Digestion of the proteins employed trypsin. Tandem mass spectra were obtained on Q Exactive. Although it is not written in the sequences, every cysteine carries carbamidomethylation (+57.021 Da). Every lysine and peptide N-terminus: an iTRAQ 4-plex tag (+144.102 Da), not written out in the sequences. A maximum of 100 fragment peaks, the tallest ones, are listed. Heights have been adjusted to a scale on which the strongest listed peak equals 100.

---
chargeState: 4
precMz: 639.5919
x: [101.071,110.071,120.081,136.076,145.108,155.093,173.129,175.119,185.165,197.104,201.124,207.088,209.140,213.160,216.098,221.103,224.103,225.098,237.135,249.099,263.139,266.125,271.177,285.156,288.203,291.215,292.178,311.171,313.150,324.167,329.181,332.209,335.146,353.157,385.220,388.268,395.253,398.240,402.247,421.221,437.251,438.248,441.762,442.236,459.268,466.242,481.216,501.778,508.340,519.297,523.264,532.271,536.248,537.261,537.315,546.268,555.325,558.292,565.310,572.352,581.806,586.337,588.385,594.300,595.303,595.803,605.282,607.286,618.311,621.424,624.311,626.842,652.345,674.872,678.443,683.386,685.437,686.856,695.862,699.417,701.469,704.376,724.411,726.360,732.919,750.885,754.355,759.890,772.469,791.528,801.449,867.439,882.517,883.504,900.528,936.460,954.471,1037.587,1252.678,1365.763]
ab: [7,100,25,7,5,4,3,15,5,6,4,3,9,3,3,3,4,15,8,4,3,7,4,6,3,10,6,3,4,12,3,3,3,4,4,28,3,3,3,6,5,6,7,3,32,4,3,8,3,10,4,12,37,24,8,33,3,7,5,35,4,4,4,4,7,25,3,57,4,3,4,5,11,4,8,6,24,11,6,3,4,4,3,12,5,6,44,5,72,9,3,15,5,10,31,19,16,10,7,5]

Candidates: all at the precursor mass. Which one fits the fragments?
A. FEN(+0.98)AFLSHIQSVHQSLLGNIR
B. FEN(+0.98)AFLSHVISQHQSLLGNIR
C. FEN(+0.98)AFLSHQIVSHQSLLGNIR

Option B. Matched b and y fragment ions: 23 for A, 30 for B and 23 for C.

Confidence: high
Marked peaks: 101.071: Imm-Q | 110.071: Imm-H | 120.081: Imm-F | 145.108: whole tag | 173.129: int LS-CO | 175.119: y1 | 185.165: int VI-CO | 197.104: int SH-CO | 201.124: int LS | 207.088: int SH-H2O | 209.140: int HV-CO | 213.160: int VI | 216.098: int SQ | 225.098: int SH | 237.135: int HV | 266.125: int QH | 271.177: y2-NH3 | 285.156: int LGN | 288.203: y2 | 292.178: b1 | 311.171: int ISQ-H2O | 324.167: int SHV | 329.181: int ISQ | 335.146: int SQH-H2O | 353.157: int SQH | 385.220: y3-NH3 | 398.240: int LLGN | 402.247: y3 | 421.221: b2 | 437.251: int LSHV | 441.762: y8-H2O++ | 459.268: y4 | 466.242: int ISQH | 481.216: int SQHQ | 519.297: y9++ | 536.248: b3 | 537.261: b8-H2O++ | 546.268: b8++ | 555.325: y5-NH3 | 572.352: y5 | 595.303: b14+++ | 595.803: b9++ | 607.286: b4 | 624.311: b15+++ | 626.842: y11++ | 652.345: b10++ | 674.872: y12-NH3++ | 683.386: y12++ | 685.437: y6 | 686.856: b11-H2O++ | 695.862: b11++ | 724.411: y13-NH3++ | 726.360: a5 | 732.919: y13++ | 750.885: b12-H2O++ | 754.355: b5 | 759.890: b12++ | 772.469: y7 | 801.449: y14++ | 867.439: b6 | 882.517: y8-H2O | 883.504: y8-NH3 | 900.528: y8 | 936.460: b7-H2O | 954.471: b7 | 1037.587: y9 | 1252.678: y11 | 1365.763: y12